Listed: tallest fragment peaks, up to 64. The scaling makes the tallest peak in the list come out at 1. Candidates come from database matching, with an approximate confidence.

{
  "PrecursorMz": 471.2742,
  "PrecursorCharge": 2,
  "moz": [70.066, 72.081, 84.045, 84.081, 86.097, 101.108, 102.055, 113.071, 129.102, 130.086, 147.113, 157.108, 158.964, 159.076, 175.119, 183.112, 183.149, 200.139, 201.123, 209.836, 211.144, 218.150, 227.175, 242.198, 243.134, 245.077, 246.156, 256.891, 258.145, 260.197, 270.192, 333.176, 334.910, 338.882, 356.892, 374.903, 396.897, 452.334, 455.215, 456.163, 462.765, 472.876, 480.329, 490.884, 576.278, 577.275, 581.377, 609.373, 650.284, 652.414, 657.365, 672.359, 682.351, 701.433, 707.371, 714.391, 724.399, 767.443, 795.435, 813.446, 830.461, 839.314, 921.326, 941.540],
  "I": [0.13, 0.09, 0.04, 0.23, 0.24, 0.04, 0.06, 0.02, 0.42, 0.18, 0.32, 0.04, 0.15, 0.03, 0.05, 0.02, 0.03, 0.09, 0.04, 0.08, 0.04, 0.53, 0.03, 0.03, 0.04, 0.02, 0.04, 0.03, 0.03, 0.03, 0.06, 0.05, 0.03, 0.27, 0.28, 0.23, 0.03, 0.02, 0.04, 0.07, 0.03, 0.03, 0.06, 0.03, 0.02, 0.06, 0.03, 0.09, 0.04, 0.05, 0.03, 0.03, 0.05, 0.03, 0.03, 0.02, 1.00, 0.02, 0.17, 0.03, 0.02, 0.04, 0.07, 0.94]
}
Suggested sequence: RIPIEDAK
Confidence: almost certain, 99%
PTMs: none
Calculated mass: 940.5342 Da
Explained intensity: 71%
Bonds covered: 5 of 7
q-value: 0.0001
Taxon: Nitrososphaera viennensis
Assignments: immonium P = 70.066, immonium E-H2O = 84.045, immonium K-NH3 = 84.081, immonium L/I = 86.097, immonium K = 101.108, immonium E = 102.055, y1-H2O = 129.102, y1-NH3 = 130.086, y1 = 147.113, int(IP-CO) = 183.149, y2-H2O = 200.139, y2-NH3 = 201.123, int(IP) = 211.144, y2 = 218.150, a2 = 242.198, int(IE) = 243.134, int(ED) = 245.077, b2 = 270.192, y3 = 333.176, a4 = 452.334, int(PIED) = 455.215, parent-NH3²⁺ = 462.765, b4 = 480.329, a5 = 581.377, b5 = 609.373, y6 = 672.359, b6-NH3 = 707.371, b6 = 724.399, a7 = 767.443, b7 = 795.435, parent = 941.540

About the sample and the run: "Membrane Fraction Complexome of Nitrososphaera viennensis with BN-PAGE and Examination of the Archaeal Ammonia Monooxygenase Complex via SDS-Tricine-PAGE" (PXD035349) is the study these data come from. Sample source (organism): Nitrososphaera viennensis EN76. The study characterises the membrane protein complexes of the ammonia-oxidizing archaeon Nitrososphaera viennensis to determine the subunit composition of the ammonia monooxygenase (AMO) complex. Membrane proteins from bioreactor-grown cells were separated by blue native PAGE, and gel bands were analysed by proteomics. The main AMO band was further resolved by SDS-Tricine-PAGE, and an AmoC band was digested with trypsin, chymotrypsin or GluC to distinguish AmoC homologs. Sample conditions: strain: EN76; material: membrane fraction; medium: freshwater medium with ammonium chloride and pyruvate; setting: continuous bioreactor culture; extract: n-dodecyl-beta-D-maltoside solubilised membrane proteins, gel bands. Proteins were digested with trypsin. Mass spectrometer: Q Exactive HF. The peak lists were processed by MaxQuant, which moves fragments of known charge to their 1+ m/z.